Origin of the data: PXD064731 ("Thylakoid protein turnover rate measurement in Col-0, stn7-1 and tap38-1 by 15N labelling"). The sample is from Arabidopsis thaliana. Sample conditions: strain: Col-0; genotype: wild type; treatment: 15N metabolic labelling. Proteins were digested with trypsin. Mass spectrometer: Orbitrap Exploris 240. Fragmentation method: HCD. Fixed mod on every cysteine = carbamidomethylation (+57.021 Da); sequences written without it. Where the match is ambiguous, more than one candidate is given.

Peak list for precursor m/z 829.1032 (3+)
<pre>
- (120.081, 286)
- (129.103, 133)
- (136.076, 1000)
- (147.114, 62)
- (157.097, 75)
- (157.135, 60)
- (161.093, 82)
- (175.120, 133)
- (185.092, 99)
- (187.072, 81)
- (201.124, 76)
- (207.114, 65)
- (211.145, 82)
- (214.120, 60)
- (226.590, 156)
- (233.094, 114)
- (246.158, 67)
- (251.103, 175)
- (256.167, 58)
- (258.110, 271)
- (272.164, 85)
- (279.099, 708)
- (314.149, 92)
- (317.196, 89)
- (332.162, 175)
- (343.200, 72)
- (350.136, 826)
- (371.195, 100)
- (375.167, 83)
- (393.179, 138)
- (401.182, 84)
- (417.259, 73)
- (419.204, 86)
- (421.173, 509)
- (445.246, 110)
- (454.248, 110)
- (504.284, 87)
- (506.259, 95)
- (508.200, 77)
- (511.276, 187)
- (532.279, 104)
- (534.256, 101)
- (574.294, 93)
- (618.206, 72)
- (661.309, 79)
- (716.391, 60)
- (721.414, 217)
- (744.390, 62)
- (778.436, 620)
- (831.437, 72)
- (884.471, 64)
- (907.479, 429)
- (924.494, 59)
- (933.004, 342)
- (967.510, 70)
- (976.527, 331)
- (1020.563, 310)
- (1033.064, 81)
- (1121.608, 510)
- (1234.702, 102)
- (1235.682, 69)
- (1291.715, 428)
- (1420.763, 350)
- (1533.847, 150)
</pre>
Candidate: YDAAISPSFIEGLTLEGPIGHAAR
Probability correct: 0.99
Lower-ranked matches: none close
PTMs: none; Monoisotopic mass: 2484.2649 Da; Mass error: +9.2 ppm; Matched intensity: 83%; Cleavages seen: 19 of 23; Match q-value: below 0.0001; Precursor neutral mass: 2484.288 Da; Order not fixed by the main ion series: Y1-D2, S8-F9, P18-I19, G20-H21
Peak annotations:
F immonium 120.081
Y immonium 136.076
internal SP-CO 157.097
y1 175.120
internal SP 185.092
internal DA 187.072
internal IS 201.124
internal PI 211.145
y2 246.158
a2 251.103
internal AAI 256.167
internal DAA 258.110
internal AIS 272.164
b2 279.099
internal PSF-H2O 314.149
y3 317.196
internal PSF 332.162
internal AAIS 343.200
b3 350.136
internal DAAI 371.195
a4 393.179
b4 421.173
internal PSFI 445.246
y5 511.276
b5 534.256
internal PSFIE 574.294
y7 721.414
y8 778.436
y17 2+ 884.471
y9 907.479
y18-NH3 2+ 924.494
y18 2+ 933.004
y19-H2O 2+ 967.510
y19 2+ 976.527
y10 1020.563
y20 2+ 1033.064
y11 1121.608
y12 1234.702
y13 1291.715
y14 1420.763
y15 1533.847